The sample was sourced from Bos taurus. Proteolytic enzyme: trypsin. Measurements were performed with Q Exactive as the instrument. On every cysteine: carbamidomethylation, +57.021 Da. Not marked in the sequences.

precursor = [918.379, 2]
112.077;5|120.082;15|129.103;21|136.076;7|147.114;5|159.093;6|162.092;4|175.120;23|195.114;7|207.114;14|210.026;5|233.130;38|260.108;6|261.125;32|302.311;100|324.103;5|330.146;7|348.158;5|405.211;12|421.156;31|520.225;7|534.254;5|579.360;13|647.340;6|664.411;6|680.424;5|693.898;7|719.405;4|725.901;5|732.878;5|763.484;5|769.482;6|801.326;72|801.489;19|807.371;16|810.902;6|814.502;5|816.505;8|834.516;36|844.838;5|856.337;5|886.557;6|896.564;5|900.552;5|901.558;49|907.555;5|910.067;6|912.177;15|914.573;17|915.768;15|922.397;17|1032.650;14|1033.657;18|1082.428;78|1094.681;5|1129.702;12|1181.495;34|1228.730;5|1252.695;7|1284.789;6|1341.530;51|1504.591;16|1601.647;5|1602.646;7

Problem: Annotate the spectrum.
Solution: 175.120: y1; 405.211: y3; 534.254: y4; 647.340: y5; 807.371: y6; 922.397: y7; 1082.428: y8; 1181.495: y9; 1341.530: y10; 1504.591: y11; 1601.647: y12; 801.326: y12++; 844.838: y13++; 207.114: a2; 330.146: SPY-H2O internal; 348.158: SPY internal; 421.156: PYC internal; 520.225: PYCV internal; 120.082: immonium F; 136.076: immonium Y; 1602.646: y12 M+1

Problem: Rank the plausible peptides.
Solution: {"FSPYCVCDCLETER": 0.99}

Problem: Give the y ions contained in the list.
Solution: y1, y3, y4, y5, y6, y7, y8, y9, y10, y11, y12 and y13.

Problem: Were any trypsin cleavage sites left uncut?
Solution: The peptide contains none.